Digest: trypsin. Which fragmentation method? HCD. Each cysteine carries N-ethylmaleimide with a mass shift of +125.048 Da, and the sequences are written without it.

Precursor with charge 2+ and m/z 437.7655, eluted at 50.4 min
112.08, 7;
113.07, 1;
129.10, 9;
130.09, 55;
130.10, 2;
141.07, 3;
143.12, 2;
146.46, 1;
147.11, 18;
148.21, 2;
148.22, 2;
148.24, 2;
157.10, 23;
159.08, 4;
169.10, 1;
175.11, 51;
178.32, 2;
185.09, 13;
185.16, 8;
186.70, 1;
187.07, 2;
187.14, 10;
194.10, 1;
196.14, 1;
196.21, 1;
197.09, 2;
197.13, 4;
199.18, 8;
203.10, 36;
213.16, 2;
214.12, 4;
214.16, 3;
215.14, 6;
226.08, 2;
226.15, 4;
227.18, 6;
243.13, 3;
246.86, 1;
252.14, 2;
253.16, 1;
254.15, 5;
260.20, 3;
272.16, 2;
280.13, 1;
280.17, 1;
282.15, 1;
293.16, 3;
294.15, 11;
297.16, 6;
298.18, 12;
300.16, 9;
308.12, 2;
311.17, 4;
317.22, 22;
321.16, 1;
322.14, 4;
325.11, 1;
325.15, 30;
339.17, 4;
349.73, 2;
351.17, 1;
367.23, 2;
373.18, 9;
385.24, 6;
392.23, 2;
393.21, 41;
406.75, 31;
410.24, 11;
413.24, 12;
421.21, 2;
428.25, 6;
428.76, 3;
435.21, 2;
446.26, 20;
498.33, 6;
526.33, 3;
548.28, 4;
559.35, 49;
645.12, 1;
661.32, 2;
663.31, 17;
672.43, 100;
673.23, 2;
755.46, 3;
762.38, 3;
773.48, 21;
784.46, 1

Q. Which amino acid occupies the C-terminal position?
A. Lysine, K.

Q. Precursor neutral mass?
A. Computed: 873.516 Da. Method: (m/z − 1.00728) × 2.

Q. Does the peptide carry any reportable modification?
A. No, none.

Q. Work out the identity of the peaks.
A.
147.11	y1 +K
260.20	y2 +I
317.22	y3 +G
446.26	y4 +E
559.35	y5 +L
672.43	y6 +L
773.48	y7 +T
203.10	b2 +TT
129.10	y1-H2O
130.09	y1-NH3
428.25	y4-H2O
755.46	y7-H2O
185.09	b2-H2O
298.18	b3-H2O
175.11	a2
428.76	p-H2O²⁺
159.08	int EG-CO
187.07	int EG
187.14	int TL-CO
197.13	int TL-H2O
199.18	int LL-CO
215.14	int TL
227.18	int LL
243.13	int LE
282.15	int LEG-H2O
300.16	int LEG
413.24	int LLEG

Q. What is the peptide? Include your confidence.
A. TTLLEGIK (almost certain)

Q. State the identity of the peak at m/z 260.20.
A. The ion y2 accounts for m/z 260.20: the last 2 residues (IK), charge 1+.

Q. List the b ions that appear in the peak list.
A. b2.